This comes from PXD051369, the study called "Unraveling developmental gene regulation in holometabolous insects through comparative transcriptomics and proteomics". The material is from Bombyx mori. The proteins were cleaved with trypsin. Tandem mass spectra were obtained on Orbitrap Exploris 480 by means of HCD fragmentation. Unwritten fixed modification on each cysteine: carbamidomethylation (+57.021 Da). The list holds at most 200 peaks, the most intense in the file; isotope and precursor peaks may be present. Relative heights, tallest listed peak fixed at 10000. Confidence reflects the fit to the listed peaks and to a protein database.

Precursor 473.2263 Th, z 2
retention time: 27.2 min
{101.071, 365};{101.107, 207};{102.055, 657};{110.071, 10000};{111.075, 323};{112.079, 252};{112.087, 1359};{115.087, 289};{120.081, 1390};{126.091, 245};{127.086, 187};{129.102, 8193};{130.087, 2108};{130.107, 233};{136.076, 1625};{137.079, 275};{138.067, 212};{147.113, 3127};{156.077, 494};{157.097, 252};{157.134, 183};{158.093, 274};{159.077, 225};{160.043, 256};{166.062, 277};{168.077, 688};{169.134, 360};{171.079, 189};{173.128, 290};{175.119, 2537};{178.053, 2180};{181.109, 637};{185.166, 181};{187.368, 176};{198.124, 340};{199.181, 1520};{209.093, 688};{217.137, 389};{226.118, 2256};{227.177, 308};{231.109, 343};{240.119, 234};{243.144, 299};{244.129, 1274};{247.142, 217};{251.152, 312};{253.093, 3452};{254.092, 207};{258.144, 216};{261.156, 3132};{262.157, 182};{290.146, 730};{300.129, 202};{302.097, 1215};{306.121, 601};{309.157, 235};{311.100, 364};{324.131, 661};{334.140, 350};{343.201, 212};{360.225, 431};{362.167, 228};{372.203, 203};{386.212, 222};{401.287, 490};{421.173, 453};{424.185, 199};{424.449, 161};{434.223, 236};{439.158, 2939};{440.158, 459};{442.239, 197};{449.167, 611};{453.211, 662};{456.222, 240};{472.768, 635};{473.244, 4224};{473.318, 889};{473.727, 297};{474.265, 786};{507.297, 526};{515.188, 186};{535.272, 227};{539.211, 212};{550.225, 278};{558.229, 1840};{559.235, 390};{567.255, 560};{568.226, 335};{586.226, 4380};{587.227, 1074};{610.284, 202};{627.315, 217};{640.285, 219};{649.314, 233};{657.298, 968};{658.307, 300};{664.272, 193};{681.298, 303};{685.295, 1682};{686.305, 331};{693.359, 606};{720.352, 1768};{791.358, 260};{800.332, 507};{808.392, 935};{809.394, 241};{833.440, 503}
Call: HDADFVNK
Posterior probability: 99%
Competing matches: none
Modified residues: none
Neutral mass: 944.438 Da
Stretches of unproven order: none
Identified fragments: [(147.113, "y1"), (261.156, "y2"), (360.225, "y3"), (507.297, "y4"), (693.359, "y6"), (808.392, "y7"), (253.093, "b2"), (324.131, "b3"), (439.158, "b4"), (586.226, "b5"), (685.295, "b6"), (129.102, "y1-H2O"), (130.087, "y1-NH3"), (243.144, "y2-H2O"), (244.129, "y2-NH3"), (343.201, "y3-NH3"), (791.358, "y7-NH3"), (306.121, "b3-H2O"), (558.229, "a5"), (657.298, "a6"), (247.142, "internal FV"), (302.097, "internal DAD"), (334.140, "internal ADF"), (449.167, "internal DADF"), (101.107, "imm. K"), (110.071, "imm. H"), (120.081, "imm. F"), (111.075, "imm. H M+1"), (130.107, "y1-H2O M+1"), (262.157, "y2 M+1"), (440.158, "b4 M+1"), (559.235, "a5 M+1"), (587.227, "b5 M+1"), (658.307, "a6 M+1"), (809.394, "y7 M+1")]